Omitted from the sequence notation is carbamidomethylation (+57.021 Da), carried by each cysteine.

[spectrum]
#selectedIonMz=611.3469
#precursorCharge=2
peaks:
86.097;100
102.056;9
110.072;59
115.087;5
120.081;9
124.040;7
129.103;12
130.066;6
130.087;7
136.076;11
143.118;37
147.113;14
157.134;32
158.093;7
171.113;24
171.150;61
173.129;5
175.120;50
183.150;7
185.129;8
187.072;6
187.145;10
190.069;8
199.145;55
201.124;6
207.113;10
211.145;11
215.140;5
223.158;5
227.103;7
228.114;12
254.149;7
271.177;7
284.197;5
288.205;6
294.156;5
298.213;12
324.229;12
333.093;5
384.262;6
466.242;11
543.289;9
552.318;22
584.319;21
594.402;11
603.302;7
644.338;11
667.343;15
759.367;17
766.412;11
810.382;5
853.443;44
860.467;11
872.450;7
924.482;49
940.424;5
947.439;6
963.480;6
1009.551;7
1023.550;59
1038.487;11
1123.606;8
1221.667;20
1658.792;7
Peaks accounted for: y1 +R (175.120); y2 +L (288.205); y4 +TY (552.318); y5 +D (667.343); y6 +V (766.412); y7 +S (853.443); y8 +A (924.482); y9 +V (1023.550); b2 +VV (199.145); b3 +V (298.213); y1-17 (158.093); y2-17 (271.177); a2 (171.150); int VA-28 (143.118); int VA (171.113); imm L/I (86.097); imm Y (136.076)
Possible identities:
- VVVASVDTYLR | high
Chemical formula: C55H92N14O17
Error: +2.3 ppm
Matched intensity: 54%
Organism: Streptomyces rimosus

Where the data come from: Organism(s): Streptomyces rimosus subsp. rimosus. Sample conditions: material: cells. The digesting enzyme was trypsin. The peptides were measured on Q Exactive HF. The peak lists were processed by MaxQuant, which moves fragments of known charge to their 1+ m/z.